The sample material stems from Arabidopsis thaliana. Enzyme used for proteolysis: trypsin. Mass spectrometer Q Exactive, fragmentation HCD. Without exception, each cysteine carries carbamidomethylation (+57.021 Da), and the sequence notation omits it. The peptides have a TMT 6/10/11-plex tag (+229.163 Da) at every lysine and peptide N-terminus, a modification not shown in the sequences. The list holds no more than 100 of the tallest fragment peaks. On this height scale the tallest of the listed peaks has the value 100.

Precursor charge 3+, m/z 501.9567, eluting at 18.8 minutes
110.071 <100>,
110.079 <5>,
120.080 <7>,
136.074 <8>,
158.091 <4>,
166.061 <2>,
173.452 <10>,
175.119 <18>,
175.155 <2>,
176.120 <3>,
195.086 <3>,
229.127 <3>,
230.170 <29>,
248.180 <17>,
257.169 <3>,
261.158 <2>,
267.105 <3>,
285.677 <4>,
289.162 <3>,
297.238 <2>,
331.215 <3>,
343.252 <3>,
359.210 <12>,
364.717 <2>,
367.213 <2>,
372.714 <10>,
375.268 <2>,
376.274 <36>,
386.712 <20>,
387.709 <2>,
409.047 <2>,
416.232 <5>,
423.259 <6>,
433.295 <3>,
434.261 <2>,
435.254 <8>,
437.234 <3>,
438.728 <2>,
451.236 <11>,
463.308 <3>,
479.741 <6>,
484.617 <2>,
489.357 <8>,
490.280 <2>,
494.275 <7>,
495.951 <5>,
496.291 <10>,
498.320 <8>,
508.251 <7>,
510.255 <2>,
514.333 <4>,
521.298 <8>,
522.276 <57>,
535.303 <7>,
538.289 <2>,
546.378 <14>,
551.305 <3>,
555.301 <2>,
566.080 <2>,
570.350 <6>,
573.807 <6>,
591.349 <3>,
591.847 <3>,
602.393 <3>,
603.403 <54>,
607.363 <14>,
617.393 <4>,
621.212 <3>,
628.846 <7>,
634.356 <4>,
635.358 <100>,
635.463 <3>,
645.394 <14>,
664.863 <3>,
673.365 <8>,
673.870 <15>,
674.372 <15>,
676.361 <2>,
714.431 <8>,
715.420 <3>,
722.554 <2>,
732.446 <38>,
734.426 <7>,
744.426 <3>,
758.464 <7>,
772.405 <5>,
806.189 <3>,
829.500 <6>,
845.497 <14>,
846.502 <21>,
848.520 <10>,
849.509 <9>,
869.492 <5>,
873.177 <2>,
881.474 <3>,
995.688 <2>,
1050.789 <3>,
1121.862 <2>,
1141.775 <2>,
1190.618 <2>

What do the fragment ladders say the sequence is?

The precursor m/z of 501.9567 at charge 3+ translates to a neutral mass of 1502.848 Da.

We read the y series from the C-terminus, starting from water plus a proton (19.018):
y1 376.274: +357.256 = K(+229.16)
y2 489.357: +113.083 = L/I
y3 546.378: +57.021 = G
y4 603.403: +57.025 = G
y5 732.446: +129.043 = E
y6 869.492: +137.046 = H
Intact peptide (MH+) less the final y ion: 634.36 = a gap, not read here

Beginning at a proton (1.007), read the b ions from the N-terminus:
b1 359.210: +358.203 = E with the terminal +229.16
b2 522.276: +163.066 = Y
b3 635.358: +113.082 = L/I
b4 772.405: +137.047 = H

For the matched peptide, EYIHEGGLK, the calculated mass is 1502.850 Da. The ladders do not distinguish L from I.

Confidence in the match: near certain, 99%
Matched peaks:
376.27,y1+
489.36,y2+
546.38,y3+
603.40,y4+
732.45,y5+
869.49,y6+
435.25,y6++
359.21,b1+
522.28,b2+
635.36,b3+
772.41,b4+
386.71,b4++
451.24,b5++
479.74,b6++
508.25,b7++
714.43,y5-H2O+
715.42,y5-NH3+
331.22,a1+
494.28,a2+
607.36,a3+
744.43,a4+
495.95,prec-H2O+++
496.29,prec-NH3+++
267.11,int. HE
110.07,H immonium
136.07,Y immonium
230.17,tag ion